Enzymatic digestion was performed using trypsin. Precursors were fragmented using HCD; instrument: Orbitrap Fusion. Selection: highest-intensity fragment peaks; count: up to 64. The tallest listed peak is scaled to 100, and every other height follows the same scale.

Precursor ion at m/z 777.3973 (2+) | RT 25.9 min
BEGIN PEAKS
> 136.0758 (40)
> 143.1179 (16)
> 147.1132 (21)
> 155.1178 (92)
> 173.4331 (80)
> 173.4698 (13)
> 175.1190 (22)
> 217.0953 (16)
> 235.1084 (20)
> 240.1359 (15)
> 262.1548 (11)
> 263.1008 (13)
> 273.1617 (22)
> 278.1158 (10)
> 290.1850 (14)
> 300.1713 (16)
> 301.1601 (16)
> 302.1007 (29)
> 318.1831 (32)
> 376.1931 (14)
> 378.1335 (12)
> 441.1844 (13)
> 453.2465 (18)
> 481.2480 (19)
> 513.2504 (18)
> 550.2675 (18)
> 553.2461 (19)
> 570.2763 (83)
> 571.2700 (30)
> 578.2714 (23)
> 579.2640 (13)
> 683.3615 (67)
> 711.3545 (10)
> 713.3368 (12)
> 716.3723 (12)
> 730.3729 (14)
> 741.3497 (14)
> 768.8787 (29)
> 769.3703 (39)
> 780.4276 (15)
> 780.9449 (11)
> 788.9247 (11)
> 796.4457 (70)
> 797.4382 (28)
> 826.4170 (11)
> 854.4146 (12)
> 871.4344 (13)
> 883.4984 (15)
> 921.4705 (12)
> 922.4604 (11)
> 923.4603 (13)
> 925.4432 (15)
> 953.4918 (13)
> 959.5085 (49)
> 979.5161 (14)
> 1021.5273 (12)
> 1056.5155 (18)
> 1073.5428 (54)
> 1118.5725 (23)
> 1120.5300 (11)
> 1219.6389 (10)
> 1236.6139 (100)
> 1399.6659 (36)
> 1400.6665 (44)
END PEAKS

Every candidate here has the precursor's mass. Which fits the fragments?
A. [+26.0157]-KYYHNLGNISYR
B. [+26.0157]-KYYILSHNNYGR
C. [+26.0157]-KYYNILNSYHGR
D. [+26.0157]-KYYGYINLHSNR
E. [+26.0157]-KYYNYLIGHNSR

[+26.0157]-KYYNYLIGHNSR (E).

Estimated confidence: 90%
Peak assignments:
imm(Y) 136.0758
b1 155.1178
y1 175.1190
y2 262.1548
internal YN 278.1158
a2 290.1850
b2-H2O 300.1713
b2-NH3 301.1601
b2 318.1831
y3 376.1931
a3 453.2465
b3 481.2480
y4 513.2504
y5-NH3 553.2461
y5 570.2763
b4-NH3 578.2714
y6 683.3615
prec-NH3++ 768.8787
y7 796.4457
b6-NH3 854.4146
b6 871.4344
y8 959.5085
y9-NH3 1056.5155
y9 1073.5428
y10 1236.6139
y11 1399.6659
y11 M+1 1400.6665